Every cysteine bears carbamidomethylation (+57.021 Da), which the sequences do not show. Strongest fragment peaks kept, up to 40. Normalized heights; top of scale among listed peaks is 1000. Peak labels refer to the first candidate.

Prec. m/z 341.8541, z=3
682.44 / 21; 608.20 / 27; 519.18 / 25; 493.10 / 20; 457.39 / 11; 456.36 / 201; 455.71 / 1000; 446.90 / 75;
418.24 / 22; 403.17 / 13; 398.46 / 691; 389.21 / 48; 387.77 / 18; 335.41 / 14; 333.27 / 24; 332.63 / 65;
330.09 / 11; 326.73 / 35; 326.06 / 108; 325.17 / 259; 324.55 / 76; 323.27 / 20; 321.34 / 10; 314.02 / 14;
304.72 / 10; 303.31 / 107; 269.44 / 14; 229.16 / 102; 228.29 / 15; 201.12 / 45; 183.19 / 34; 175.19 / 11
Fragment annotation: y2 at 303.31, y3 at 418.24, y5 at 682.44, y6^2+ at 398.46, y7^2+ at 455.71, b2 at 229.16, y6-H2O^2+ at 389.21, y7-H2O^2+ at 446.90, b3-NH3 at 325.17, a2 at 201.12
Proposed sequence: IDIYTDKR
Reliability: very strong
Molecular formula: C45H74N12O15
Calculated mass: 1022.5397 Da
Mass error: +0.8 ppm
Bond coverage: 5 of 7
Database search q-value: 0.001
Measured neutral mass: 1022.540 Da
Residues the ladder does not order: Y4-T5, K7-R8

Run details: Species: Oryza sativa. Recorded for this sample: material: undifferentiated cultured cells; extract: tryptic digest; fraction: IEF fraction 4. Protease for the digest: trypsin. Analysis was carried out on LTQ Orbitrap. Fragment masses are of low resolution, good to about 0.5 m/z.